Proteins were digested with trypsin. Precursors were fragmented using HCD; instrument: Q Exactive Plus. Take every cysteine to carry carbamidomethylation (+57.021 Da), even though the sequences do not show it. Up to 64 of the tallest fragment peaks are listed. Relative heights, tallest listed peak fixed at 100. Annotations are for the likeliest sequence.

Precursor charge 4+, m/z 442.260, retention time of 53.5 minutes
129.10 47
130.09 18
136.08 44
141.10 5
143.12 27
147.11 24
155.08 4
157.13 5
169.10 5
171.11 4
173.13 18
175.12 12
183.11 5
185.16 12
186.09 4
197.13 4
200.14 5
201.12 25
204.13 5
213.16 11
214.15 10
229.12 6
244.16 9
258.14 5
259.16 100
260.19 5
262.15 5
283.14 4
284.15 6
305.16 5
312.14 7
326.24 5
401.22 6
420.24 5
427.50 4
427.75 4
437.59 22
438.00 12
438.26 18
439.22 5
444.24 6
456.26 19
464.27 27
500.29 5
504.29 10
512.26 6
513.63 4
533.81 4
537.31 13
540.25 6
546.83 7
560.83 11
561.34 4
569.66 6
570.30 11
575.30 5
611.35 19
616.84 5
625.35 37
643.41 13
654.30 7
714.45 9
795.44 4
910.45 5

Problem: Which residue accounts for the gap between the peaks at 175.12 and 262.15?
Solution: Observed 87.03, residue mass 87.03, matched to serine (S).

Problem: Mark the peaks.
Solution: 175.12 y1 +R | 262.15 y2 +S | 259.16 y4(2+) +VR | 464.27 y8(2+) | 437.59 y11(3+) +NIR | 513.63 y13(3+) +LD | 537.31 y14(3+) +A | 456.26 b4 | 570.30 b5 +N | 420.24 b7(2+) +IR | 504.29 b9(2+) +PA | 560.83 b10(2+) +L | 625.35 b11(2+) +E | 401.22 y3-NH3 | 500.29 y4-NH3 | 533.81 y9-NH3(2+) | 439.22 b4-NH3 | 616.84 b11-NH3(2+) | 438.00 precursor-NH3(4+) | 141.10 internal PA-CO | 169.10 internal PA | 201.12 internal LD-CO | 229.12 internal LD | 438.26 precursor-NH3(4+) M+1

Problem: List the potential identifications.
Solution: RALDNIRPALEVRSR
Probability correct: 0.99